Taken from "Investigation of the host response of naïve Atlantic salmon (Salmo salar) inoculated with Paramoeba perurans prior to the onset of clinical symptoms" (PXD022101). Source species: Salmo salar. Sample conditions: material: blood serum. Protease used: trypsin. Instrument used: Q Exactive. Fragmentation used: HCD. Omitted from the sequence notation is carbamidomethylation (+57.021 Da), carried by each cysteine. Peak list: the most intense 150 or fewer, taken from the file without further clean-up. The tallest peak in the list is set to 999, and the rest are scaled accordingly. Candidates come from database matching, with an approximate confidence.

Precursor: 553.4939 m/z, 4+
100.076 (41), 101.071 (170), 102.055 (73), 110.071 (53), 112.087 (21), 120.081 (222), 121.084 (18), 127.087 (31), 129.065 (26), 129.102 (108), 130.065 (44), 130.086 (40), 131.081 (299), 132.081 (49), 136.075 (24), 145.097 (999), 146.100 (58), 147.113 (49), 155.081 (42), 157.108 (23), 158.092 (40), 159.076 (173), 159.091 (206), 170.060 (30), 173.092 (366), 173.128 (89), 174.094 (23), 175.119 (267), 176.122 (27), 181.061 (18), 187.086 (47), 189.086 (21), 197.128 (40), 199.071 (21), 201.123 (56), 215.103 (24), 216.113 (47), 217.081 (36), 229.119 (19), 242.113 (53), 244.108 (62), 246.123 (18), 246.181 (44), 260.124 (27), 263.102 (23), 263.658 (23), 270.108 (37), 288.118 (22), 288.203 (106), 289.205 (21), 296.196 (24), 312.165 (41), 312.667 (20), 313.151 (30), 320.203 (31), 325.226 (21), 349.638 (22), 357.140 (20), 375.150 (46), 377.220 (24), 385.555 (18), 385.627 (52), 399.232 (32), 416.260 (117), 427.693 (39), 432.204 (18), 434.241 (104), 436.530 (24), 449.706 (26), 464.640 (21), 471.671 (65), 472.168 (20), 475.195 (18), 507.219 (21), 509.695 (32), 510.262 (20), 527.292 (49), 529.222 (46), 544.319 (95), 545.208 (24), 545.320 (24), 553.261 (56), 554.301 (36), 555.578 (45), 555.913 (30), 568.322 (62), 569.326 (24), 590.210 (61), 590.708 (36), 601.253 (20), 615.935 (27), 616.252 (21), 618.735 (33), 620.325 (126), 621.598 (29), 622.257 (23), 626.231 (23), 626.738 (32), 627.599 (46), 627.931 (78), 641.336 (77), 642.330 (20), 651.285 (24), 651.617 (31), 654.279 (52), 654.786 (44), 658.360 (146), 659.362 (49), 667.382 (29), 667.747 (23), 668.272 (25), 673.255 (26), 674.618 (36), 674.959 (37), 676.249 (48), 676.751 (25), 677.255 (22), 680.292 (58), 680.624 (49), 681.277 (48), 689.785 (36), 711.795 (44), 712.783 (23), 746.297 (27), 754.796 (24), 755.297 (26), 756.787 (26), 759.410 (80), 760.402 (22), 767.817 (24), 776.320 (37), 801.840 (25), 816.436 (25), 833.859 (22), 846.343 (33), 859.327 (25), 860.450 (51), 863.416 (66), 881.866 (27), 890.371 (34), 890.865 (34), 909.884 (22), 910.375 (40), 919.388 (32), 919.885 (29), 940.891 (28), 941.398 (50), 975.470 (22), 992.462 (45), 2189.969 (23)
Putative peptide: TASATDIEDFFDTTNQQIR + a calcium ion in place of two protons (+37.947 Da) (site open)
Match confidence: fairly high
Peaks accounted for: y(1) = 175.119; y(2) = 288.203; y(3) = 416.260; y(4) = 544.319; y(5) = 658.360; y(6) = 759.410; y(7) = 860.450; y(8) = 975.470; y(11)++ = 711.795; y(12)++ = 776.320; y(14)++ = 890.371; y(15)++ = 940.891; b(2) = 173.092; b(3) = 260.124; b(5) = 432.204; y(1)-H2O = 157.108; y(1)-NH3 = 158.092; y(3)-NH3 = 399.232; y(4)-NH3 = 527.292; y(5)-NH3 = 641.336; y(12)-NH3++ = 767.817; y(14)-NH3++ = 881.866; b(2)-H2O = 155.081; b(3)-H2O = 242.113; b(4)-H2O = 313.151; b(6)-H2O = 529.222; a(2) = 145.097; int AS-CO = 131.081; int AS = 159.076; int TD-CO = 189.086; int TD-H2O = 199.071; int DI-CO = 201.123; int TD = 217.081; int DI = 229.119; int FD = 263.102; int ATD-H2O = 270.108; int ATD = 288.118; int SATD = 375.150; immonium Q = 101.071; immonium E = 102.055; immonium R-NH3 = 112.087; immonium F = 120.081; immonium F 13C = 121.084; a(2) 13C = 146.100; b(2) 13C = 174.094; y(1) 13C = 176.122; y(2) 13C = 289.205; y(4) 13C = 545.320; y(5) 13C = 659.362; y(14)++ 13C = 890.865; y(15)++ 13C = 941.398